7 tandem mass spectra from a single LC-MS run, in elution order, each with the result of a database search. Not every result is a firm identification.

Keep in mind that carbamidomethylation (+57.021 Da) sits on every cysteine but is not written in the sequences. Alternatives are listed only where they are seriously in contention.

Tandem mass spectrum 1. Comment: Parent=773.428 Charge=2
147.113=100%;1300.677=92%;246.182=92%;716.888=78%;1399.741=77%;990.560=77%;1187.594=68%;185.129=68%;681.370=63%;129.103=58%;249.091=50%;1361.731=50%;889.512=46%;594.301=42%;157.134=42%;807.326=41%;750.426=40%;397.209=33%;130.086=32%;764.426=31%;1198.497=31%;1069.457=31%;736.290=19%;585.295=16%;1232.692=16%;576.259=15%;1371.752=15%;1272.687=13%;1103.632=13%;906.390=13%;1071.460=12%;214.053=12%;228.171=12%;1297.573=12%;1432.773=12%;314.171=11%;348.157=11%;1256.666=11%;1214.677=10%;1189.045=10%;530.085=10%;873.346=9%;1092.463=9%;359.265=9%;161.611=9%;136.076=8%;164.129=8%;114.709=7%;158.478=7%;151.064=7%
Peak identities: 147.113 = y1 +K; 246.182 = y2 +V; 359.265 = y3 +I; 889.512 = y8; 990.560 = y9 +T; 1232.692 = y11 +T(fo)L; 1361.731 = y12 +E; 681.370 = y12²⁺; 1432.773 = y13 +A; 716.888 = y13²⁺; 185.129 = b2 +IA; 314.171 = b3 +E; 1187.594 = b11; 594.301 = b11²⁺; 1300.677 = b12 +I; 1399.741 = b13 +V; 129.103 = y1-H2O; 130.086 = y1-NH3; 228.171 = y2-H2O; 1214.677 = y11-H2O; 585.295 = b11-H2O²⁺; 157.134 = a2; 1272.687 = a12; 1371.752 = a13; 764.426 = prec-H2O²⁺
Peptide: IAET(fo)LTGSRETIVK (0.85)
PTMs: formylation on T4 | Calculated monoisotopic mass: 1544.8410 Da | Share of listed intensity explained: 72% | Backbone bonds with an ion: 8 of 13 | Protein: Allophycocyanin alpha chain (apcA, Q01951)

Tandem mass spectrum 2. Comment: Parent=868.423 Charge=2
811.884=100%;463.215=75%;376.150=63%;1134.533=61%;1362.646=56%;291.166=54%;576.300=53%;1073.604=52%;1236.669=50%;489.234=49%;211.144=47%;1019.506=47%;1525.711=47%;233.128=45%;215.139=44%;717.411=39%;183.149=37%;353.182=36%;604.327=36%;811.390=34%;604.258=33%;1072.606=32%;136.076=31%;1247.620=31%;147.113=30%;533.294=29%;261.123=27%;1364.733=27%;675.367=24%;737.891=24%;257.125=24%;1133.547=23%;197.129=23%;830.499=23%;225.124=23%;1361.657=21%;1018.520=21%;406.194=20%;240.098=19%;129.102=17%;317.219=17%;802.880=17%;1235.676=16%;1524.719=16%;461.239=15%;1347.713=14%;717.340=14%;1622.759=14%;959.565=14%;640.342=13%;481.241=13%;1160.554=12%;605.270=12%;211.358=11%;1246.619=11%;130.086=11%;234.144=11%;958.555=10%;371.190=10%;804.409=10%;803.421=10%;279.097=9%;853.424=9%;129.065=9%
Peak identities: 147.113 = y1 +K; 234.144 = y2 +S; 291.166 = y3 +G; 406.194 = y4 +D; 463.215 = y5 +G; 576.300 = y6 +L; 675.367 = y7 +V; 804.409 = y8 +Q(deam); 1019.506 = y10 +SQ; 1134.533 = y11 +D; 1247.620 = y12 +L; 1362.646 = y13 +D; 1525.711 = y14 +Y; 1622.759 = y15 +P; 811.884 = y15²⁺; 211.144 = b2 +IP; 489.234 = b4 +YD; 717.340 = b6 +LD; 1160.554 = b10; 129.102 = y1-H2O; 130.086 = y1-NH3; 802.880 = y15-H2O²⁺; 183.149 = a2; 461.239 = a4; 233.128 = PY-CO internal; 261.123 = PY internal; 279.097 = YD internal; 376.150 = PYD internal; 136.076 = imm. Y
Peptide: IPYDLDSQQ(deam)VLGDGSK (0.60); IPYDLDSQ(deam)QVLGDGSK (0.35)
Too few site-determining ions to place the modification firmly.
Protein: Cytochrome f (petA, P26287)

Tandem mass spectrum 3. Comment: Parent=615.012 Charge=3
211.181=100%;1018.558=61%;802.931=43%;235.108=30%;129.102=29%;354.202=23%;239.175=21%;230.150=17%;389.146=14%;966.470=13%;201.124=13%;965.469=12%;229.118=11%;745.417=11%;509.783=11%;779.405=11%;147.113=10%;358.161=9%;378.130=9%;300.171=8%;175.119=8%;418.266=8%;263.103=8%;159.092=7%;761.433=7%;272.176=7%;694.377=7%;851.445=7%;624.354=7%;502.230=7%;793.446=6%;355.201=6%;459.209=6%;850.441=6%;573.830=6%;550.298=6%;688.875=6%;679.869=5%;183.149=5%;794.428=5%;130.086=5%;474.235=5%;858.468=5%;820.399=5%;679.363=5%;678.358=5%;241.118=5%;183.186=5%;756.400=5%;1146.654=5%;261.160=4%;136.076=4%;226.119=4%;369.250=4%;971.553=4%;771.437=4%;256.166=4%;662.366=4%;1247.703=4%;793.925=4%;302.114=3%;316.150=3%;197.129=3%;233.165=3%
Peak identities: 147.113 = y1 +K; 418.266 = y4 +TGI; 694.377 = y6 +FE; 793.446 = y7 +V; 1018.558 = y9 +PQ; 509.783 = y9²⁺; 1146.654 = y10 +K; 573.830 = y10²⁺; 1247.703 = y11 +T; 624.354 = y11²⁺; 688.875 = y12²⁺ +E; 745.417 = y13²⁺ +L; 802.931 = y14²⁺ +D; 239.175 = b2 +(+26)-LV; 354.202 = b3 +D; 129.102 = y1-H2O; 130.086 = y1-NH3; 201.124 = y4-NH3²⁺; 679.869 = y12-H2O²⁺; 793.925 = y14-H2O²⁺; 679.363 = b6-H2O; 211.181 = a2; 226.119 = PQ internal; 229.118 = DL internal; 230.150 = TK internal; 358.161 = DLE internal; 459.209 = DLET internal; 794.428 = y14-H2O²⁺+i
Peptide: (+26)-LVDLETKPQVFETGIK (0.70)

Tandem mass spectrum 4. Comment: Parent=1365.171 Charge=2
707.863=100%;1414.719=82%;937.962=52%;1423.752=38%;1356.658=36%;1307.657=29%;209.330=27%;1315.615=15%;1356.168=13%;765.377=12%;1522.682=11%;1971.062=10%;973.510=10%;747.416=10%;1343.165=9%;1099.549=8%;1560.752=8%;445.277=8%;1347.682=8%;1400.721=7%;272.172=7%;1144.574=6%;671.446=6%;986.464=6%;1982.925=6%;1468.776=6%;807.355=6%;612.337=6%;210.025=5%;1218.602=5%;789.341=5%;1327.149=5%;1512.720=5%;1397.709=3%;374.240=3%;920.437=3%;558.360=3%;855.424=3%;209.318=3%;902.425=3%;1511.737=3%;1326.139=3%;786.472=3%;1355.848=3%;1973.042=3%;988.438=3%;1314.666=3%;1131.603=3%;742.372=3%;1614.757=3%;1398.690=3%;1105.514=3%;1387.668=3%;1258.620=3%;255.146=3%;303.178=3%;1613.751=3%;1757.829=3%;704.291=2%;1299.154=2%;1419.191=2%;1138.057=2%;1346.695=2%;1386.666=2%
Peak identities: 272.172 = y2 +PR; 747.416 = y6; 973.510 = y8 +PE; 1144.574 = y10 +GN; 1414.719 = y13 +GGR; 707.863 = y13²⁺; 765.377 = y14²⁺ +N(deam); 937.962 = y17²⁺ +MIT; 1307.657 = y24²⁺; 612.337 = b6; 855.424 = b8 +QD; 986.464 = b9 +M; 1099.549 = b10 +I; 1315.615 = b12 +TN(deam); 1982.925 = b19; 255.146 = y2-NH3; 1511.737 = y14-H2O; 1512.720 = y14-NH3; 1299.154 = y24-NH3²⁺; 1356.168 = prec-H2O²⁺; 1356.658 = prec-NH3²⁺
Peptide: DLVQGVQDMITN(deam)GGRGNPEFTNLPR (0.90)
PTMs: deamidation on N12 | Calculated monoisotopic mass: 2728.3239 Da | Share of listed intensity explained: 63% | Backbone bonds with an ion: 11 of 24 | Protein: Ferredoxin--nitrite reductase (nirA, Q55366)

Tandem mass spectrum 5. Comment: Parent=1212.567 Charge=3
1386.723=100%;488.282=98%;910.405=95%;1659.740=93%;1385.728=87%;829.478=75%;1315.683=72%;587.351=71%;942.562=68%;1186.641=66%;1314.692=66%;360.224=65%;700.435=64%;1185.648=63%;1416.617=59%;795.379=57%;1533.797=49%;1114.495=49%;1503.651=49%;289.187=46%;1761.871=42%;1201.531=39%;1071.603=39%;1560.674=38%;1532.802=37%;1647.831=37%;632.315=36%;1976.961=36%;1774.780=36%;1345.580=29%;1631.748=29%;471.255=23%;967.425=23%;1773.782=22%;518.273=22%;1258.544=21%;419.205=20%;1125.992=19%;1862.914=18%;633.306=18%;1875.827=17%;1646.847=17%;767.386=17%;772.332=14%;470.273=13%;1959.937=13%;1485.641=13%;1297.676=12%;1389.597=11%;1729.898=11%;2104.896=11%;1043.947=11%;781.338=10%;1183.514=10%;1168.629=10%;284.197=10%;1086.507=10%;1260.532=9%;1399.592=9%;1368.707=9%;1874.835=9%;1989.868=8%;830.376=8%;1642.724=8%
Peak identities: 289.187 = y3 +AAK; 360.224 = y4 +A; 488.282 = y5 +Q; 587.351 = y6 +V; 700.435 = y7 +L; 829.478 = y8 +E; 942.562 = y9 +L; 1071.603 = y10 +E; 1185.648 = y11 +N; 1314.692 = y12 +E; 1385.728 = y13 +A; 1532.802 = y14 +F; 1646.847 = y15 +N; 1761.871 = y16 +N(deam); 1862.914 = y17 +T; 1976.961 = y18 +N; 419.205 = b3 +FDR; 518.273 = b4 +V; 632.315 = b5 +N; 795.379 = b6 +Y; 910.405 = b7 +N(deam); 967.425 = b8 +G; 1114.495 = b9 +F; 1201.531 = b10 +S; 1258.544 = b11 +G; 1345.580 = b12 +S; 1416.617 = b13 +A; 1503.651 = b14 +S; 1560.674 = b15 +G; 1659.740 = b16 +V; 830.376 = b16²⁺; 1773.782 = b17 +N; 1874.835 = b18 +T; 1989.868 = b19 +N(deam); 1125.992 = b21²⁺ +NF; 471.255 = y5-NH3; 1168.629 = y11-NH3; 1368.707 = y13-NH3; 1959.937 = y18-NH3; 1183.514 = b10-H2O; 1399.592 = b13-NH3; 1485.641 = b14-H2O; 772.332 = b15-NH3²⁺; 1642.724 = b16-NH3; 1043.947 = b20-NH3²⁺; 767.386 = a6; 1086.507 = a9; 1631.748 = a16; 1186.641 = y11+i; 1386.723 = y13+i; 1533.797 = y14+i; 1774.780 = b17+i; 1875.827 = b18+i
Peptide: FDRVNYN(deam)GFSGSASGVNTN(deam)NFAENELELVQAAAK (0.80); FDRVNYN(deam)GFSGSASGVNTNN(deam)FAENELELVQAAAK (0.15)
Too few site-determining ions to place the modification firmly.
Protein: Photosystem I reaction center subunit IV (psaE, P12975)

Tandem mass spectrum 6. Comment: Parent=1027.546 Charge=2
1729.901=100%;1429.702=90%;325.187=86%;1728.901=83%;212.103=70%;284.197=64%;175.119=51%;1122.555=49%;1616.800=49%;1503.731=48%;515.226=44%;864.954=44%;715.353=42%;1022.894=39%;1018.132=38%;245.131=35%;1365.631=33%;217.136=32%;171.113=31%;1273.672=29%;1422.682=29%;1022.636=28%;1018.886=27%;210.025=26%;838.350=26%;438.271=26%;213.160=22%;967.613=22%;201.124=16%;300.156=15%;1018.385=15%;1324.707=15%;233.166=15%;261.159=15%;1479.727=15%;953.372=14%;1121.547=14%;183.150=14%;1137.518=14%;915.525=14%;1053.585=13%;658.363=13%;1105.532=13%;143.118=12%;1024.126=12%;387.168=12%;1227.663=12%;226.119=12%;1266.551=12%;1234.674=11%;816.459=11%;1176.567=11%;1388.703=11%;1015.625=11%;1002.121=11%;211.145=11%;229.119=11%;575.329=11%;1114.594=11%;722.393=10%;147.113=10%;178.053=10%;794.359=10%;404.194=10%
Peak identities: 175.119 = y1 +R; 816.459 = y7; 915.525 = y8 +V; 1273.672 = y12; 1388.703 = y13 +D; 1503.731 = y14 +D; 1729.901 = y16 +II; 212.103 = b2 +PN; 325.187 = b3 +I; 438.271 = b4 +I; 1121.547 = b11-H2O
Peptide: PNIIIDDGSDVVATLVQER (0.99)
PTMs: none | Calculated monoisotopic mass: 2053.0691 Da | Share of listed intensity explained: 27% | Backbone bonds with an ion: 9 of 18 | Protein: Adenosylhomocysteinase (ahcY, P74008)

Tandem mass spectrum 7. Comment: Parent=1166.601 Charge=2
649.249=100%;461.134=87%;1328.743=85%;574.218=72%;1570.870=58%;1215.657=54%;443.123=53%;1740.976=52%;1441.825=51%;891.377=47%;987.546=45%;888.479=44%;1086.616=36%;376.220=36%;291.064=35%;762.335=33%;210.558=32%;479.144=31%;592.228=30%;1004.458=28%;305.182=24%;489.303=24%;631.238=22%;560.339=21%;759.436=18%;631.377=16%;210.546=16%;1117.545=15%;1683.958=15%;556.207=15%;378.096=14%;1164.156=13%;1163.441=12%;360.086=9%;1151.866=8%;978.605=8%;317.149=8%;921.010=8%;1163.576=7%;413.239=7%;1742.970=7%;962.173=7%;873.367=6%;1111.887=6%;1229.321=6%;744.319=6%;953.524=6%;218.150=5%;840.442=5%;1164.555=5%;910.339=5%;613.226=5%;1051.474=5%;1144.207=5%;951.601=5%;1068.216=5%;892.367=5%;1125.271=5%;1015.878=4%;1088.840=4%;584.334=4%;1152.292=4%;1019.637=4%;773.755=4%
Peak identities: 218.150 = y2 +AK; 305.182 = y3 +S; 376.220 = y4 +A; 489.303 = y5 +I; 560.339 = y6 +A; 631.377 = y7 +A; 759.436 = y8 +Q; 888.479 = y9 +E; 987.546 = y10 +V; 1086.616 = y11 +V; 1215.657 = y12 +E; 1328.743 = y13 +I; 1441.825 = y14 +I; 1570.870 = y15 +E; 1683.958 = y16 +L; 1740.976 = y17 +G; 291.064 = b2 +(fo)-M(ox)D; 378.096 = b3 +S; 479.144 = b4 +T; 592.228 = b5 +L; 649.249 = b6 +G; 762.335 = b7 +L; 891.377 = b8 +E; 1004.458 = b9 +I; 1117.545 = b10 +I; 360.086 = b3-H2O; 461.134 = b4-H2O; 574.218 = b5-H2O; 631.238 = b6-H2O; 744.319 = b7-H2O; 873.367 = b8-H2O; 413.239 = LGLE internal
Peptide: (fo)-M(ox)DSTLGLEIIEVVEQAAIASAK (0.60); M(ox)DS(fo)TLGLEIIEVVEQAAIASAK (0.20)
Too few site-determining ions to place the modification firmly.

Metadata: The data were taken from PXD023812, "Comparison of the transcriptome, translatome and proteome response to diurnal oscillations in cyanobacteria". This sample is of Synechocystis sp. PCC 6803 substr. GT-I origin. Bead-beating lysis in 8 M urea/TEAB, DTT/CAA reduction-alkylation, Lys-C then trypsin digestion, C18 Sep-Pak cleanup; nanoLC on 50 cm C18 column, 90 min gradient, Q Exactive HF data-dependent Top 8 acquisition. The proteins had been digested by trypsin. Fragment spectra were generated by HCD and measured on Q Exactive HF.